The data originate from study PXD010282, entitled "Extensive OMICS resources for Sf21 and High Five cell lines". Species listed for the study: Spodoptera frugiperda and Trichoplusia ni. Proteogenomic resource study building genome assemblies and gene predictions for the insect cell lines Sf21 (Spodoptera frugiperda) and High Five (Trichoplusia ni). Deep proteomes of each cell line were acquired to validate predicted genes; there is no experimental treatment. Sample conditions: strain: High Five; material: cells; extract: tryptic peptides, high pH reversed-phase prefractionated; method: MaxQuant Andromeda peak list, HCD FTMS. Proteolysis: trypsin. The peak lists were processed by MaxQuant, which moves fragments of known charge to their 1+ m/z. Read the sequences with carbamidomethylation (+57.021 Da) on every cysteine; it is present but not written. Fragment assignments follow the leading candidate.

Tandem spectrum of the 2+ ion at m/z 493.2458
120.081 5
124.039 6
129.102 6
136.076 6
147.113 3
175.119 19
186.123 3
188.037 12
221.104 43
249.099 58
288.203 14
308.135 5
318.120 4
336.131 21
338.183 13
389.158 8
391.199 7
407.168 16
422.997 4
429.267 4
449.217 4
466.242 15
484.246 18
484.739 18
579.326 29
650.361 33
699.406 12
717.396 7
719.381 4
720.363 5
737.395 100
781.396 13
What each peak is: y1 +R (175.119); y2 +Y (338.183); y3 +Q (466.242); y4 +L (579.326); y5 +A (650.361); y6 +S (737.395); b2 +[Gln->pyro-Glu]-QH (249.099); b3 +S (336.131); b4 +A (407.168); y3-NH3 (449.217); y6-H2O (719.381); y6-NH3 (720.363); b3-H2O (318.120); b4-H2O (389.158); a2 (221.104); a3 (308.135); p-H2O^2 (484.246); immonium Y (136.076)
Best candidate: [Gln->pyro-Glu]-QHSALQYR
How sure: confident, 99%
Modified residues: cyclisation to pyroglutamate on the N-terminus; Formula: C43H64N14O13; Calculated mass: 984.4777 Da; Error: -0.7 ppm; Intensity explained: 78%; Backbone bonds with an ion: 6 of 7; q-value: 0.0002; Precursor neutral mass: 984.477 Da